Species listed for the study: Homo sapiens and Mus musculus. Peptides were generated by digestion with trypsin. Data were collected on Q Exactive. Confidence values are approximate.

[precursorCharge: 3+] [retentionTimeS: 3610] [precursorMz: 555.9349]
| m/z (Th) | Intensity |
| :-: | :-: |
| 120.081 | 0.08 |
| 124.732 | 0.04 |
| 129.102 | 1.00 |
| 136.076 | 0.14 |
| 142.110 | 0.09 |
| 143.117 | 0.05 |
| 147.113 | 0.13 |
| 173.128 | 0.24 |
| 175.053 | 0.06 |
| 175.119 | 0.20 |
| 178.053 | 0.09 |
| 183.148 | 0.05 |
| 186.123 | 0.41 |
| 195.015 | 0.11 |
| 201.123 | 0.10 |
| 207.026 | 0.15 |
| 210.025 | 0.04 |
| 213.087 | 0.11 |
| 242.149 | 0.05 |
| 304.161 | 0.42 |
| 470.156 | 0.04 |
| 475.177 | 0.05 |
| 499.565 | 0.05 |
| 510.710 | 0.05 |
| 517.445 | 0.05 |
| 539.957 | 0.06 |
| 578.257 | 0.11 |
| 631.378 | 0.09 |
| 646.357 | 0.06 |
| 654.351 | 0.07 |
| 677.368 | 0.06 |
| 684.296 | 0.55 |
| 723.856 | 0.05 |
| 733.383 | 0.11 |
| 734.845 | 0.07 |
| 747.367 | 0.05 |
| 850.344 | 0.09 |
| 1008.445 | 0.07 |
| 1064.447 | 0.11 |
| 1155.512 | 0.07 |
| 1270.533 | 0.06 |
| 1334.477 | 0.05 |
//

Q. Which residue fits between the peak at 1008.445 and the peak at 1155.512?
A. Here the gap is 147.067, a match for phenylalanine (F) with its residue mass of 147.068.

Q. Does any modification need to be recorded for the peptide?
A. Yes, it bears carbamidomethylation on C8.

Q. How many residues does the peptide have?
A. Its length is 14 residues.

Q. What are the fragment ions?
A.
y1: 175.119
y2: 304.161
y5: 646.357
y6: 733.383
y8: 1008.445
y9: 1155.512
y9²⁺: 578.257
y10: 1270.533
y11²⁺: 684.296
a2: 143.117
immonium F: 120.081

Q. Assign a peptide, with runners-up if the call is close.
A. LGKPDFDC(cam)SKVDER
Confidence: near certain, 99%